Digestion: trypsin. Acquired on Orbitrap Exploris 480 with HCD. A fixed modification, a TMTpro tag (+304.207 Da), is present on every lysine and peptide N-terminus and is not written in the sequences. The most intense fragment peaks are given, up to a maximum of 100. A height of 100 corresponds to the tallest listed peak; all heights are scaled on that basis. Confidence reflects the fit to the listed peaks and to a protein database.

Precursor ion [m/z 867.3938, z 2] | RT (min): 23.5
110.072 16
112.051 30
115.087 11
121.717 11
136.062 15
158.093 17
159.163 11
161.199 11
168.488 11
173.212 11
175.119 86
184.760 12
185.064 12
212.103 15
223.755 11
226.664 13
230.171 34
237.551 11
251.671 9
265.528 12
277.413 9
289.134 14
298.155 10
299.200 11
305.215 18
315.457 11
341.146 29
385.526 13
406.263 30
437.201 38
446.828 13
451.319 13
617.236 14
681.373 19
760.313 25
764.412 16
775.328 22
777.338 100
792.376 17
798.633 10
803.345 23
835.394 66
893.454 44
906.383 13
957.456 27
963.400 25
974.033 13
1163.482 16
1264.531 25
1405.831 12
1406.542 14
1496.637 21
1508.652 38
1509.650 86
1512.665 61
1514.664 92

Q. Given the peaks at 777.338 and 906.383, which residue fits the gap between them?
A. Peak-to-peak difference 129.045; matches glutamate (E), residue mass 129.043.

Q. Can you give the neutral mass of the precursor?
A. Using (m/z − 1.00728) × 2, the mass is 1732.773 Da.

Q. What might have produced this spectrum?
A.
1. TTSSM(+15.99)EPNEMMR (confidence 99%)

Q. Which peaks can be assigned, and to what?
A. {"y1-NH3": 158.09, "y1": 175.12, "y2-NH3": 289.13, "cleaved tag": 305.22, "internal EPN": 341.15, "b1": 406.26, "y3": 437.20, "b4": 681.37, "y6-NH3": 760.31, "b5-CH4SO": 764.41, "y6": 777.34, "p-CH4SO(2+)": 835.39, "b6-CH4SO": 893.45, "y7": 906.38, "b6": 957.46, "y10-CH4SO": 1163.48, "y11-CH4SO": 1264.53}

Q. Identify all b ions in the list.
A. b1, b4 and b6.